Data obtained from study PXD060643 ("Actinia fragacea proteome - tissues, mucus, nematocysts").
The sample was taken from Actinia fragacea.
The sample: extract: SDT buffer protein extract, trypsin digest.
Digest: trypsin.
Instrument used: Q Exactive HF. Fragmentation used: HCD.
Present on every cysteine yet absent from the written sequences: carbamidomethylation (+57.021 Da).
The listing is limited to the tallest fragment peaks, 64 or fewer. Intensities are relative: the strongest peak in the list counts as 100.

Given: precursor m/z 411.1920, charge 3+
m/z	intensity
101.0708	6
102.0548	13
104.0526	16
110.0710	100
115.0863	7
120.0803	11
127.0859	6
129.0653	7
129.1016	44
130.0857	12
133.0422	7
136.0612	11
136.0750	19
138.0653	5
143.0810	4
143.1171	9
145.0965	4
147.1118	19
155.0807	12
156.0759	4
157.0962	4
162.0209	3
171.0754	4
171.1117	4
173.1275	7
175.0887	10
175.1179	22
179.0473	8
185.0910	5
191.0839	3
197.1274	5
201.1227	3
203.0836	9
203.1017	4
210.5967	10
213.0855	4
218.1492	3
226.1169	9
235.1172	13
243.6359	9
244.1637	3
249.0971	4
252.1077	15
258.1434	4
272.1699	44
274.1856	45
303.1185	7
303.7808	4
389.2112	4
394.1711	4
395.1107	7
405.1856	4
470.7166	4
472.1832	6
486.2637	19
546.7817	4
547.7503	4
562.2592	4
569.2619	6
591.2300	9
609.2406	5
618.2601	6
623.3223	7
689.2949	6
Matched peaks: {"175.1179": "y1 +R", "274.1856": "y2 +V", "389.2112": "y3 +D", "486.2637": "y4 +P", "243.6359": "y4^2", "623.3223": "y5 +H", "470.7166": "y8^2 +AMD", "547.7503": "y10^2 +PG", "235.1172": "b2 +HP", "609.2406": "b6", "591.2300": "b6-18", "405.1856": "p-18^3", "226.1169": "internal-PGA", "472.1832": "internal-PGAMD", "104.0526": "imm M", "110.0710": "imm H"}
Best match: HPGAMDHPDVR
ID confidence: high, 99%
Lower-ranked matches: none
Theoretical neutral mass: 1230.5564 Da | Backbone bonds with an ion: 8 of 10 | Protein: Serine/threonine-protein kinase Sgk1-like isoform X1 (LOC116294059, A0A6P8HQR3) | Cleavage: one end was not made by the enzyme | Residues the ladder does not order: A4-D6